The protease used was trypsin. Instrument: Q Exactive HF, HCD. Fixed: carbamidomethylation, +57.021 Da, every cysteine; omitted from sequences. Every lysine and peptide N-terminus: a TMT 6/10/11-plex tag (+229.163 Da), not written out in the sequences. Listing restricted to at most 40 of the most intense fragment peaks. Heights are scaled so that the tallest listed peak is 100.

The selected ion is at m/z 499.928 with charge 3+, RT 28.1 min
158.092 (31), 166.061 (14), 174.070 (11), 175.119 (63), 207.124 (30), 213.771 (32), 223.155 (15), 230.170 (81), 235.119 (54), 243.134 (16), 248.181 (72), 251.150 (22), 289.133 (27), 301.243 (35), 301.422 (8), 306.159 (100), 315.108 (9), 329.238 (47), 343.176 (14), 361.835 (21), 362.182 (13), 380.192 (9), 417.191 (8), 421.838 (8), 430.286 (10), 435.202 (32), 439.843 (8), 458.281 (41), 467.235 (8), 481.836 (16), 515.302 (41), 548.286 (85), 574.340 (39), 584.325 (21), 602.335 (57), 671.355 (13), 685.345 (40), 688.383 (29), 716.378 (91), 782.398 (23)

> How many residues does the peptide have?
Its length is 11 residues.

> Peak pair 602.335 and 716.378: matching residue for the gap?
The difference is 114.043, which corresponds to asparagine (N), residue mass 114.043.

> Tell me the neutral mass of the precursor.
1496.762 Da [(m/z − 1.00728) × 3].

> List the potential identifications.
  VEGSNPHLEMR - very high

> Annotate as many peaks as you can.
mz,ion
175.119,y(1)
306.159,y(2)
435.202,y(3)
548.286,y(4)
685.345,y(5)
343.176,y(5)++
782.398,y(6)
329.238,b(1)
458.281,b(2)
515.302,b(3)
602.335,b(4)
716.378,b(5)
158.092,y(1)-NH3
289.133,y(2)-NH3
417.191,y(3)-H2O
584.325,b(4)-H2O
467.235,b(7)-NH3++
301.243,a(1)
430.286,a(2)
574.340,a(4)
688.383,a(5)
207.124,int. PH-CO
223.155,int. HL-CO
235.119,int. PH
243.134,int. LE
251.150,int. HL
362.182,int. HLE-H2O
380.192,int. HLE
230.170,whole tag